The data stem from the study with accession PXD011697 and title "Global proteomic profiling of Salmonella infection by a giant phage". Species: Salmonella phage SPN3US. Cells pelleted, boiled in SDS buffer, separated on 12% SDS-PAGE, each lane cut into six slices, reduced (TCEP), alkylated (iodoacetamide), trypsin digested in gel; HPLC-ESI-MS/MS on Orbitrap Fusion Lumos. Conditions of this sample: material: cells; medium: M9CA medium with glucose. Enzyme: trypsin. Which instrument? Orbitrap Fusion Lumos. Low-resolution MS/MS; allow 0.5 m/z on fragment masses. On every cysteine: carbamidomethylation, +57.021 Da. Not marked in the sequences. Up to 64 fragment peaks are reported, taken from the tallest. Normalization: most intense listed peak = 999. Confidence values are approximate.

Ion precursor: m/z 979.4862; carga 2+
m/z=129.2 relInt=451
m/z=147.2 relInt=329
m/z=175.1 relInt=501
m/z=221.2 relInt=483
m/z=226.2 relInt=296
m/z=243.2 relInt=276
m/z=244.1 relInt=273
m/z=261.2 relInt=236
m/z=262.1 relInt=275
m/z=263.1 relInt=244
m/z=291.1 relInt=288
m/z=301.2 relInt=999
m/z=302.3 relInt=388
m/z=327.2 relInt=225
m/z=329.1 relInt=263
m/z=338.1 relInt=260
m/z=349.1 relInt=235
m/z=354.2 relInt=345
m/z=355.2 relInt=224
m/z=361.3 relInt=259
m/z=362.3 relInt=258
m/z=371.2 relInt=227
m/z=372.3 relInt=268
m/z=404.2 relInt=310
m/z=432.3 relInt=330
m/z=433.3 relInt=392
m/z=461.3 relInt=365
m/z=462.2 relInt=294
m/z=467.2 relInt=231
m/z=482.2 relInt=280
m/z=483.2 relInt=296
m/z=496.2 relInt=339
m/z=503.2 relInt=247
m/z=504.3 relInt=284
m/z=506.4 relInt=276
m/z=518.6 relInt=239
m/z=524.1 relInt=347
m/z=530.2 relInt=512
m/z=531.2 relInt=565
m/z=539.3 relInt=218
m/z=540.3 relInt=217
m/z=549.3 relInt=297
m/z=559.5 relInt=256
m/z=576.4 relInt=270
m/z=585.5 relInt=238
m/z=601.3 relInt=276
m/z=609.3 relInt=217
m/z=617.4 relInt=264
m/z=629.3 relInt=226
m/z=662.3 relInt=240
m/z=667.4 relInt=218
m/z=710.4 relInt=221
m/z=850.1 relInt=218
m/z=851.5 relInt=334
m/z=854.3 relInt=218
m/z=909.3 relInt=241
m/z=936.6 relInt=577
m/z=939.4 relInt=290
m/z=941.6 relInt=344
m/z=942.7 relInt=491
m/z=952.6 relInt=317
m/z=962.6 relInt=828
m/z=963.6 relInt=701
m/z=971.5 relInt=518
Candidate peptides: {"QDQQGGQQM[Oxidation]PEVGVVTLK": "fairly confident"}
Mods: oxidation on M9
Calculated mass: 1956.9575 Da
Precursor mass error: +0.2 ppm
Bonds covered: 5 of 17
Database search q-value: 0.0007
Residues whose order the peaks leave open: Q1-Q3, Q4-M9, P10-G13, T16-L17
Peak assignments:
147.2  y1
361.3  y3
559.5  y5
941.6  y9
372.3  b3
129.2  y1-18
243.2  y2-17
226.2  b2-18
354.2  b3-18
482.2  b4-18
483.2  b4-17
539.3  b5-18